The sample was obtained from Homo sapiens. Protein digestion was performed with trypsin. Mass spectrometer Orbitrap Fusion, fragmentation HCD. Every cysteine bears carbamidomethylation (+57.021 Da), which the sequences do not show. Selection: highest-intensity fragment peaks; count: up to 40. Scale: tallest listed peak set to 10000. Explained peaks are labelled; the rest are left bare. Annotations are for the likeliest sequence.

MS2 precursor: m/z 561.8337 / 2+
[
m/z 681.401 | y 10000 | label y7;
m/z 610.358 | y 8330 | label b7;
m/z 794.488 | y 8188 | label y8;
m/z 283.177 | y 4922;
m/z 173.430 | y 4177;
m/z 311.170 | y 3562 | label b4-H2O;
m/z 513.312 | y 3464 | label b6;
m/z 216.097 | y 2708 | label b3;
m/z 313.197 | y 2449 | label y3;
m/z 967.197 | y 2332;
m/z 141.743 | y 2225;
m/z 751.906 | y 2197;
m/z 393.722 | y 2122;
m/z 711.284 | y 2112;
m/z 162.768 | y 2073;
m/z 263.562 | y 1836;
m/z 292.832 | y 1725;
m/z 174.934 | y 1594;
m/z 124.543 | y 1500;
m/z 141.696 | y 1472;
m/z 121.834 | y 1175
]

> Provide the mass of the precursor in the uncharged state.
Multiplying (m/z − 1.00728) by 2 gives a neutral mass of 1121.653 Da.

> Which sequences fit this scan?
1. GGTILAPTVSAK[Label:13C(6)15N(2)], 0.99

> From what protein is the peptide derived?
Probable ATP-dependent RNA helicase DDX46 (DDX46, Q7L014), residues 883 to 894.

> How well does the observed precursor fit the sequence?
The error is -0.6 ppm, given a calculated m/z of 561.8341.

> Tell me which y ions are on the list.
y3, y7 and y8.

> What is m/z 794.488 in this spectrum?
m/z 794.488 = y8; the last 8 residues (LAPTVSAK), charge 1+.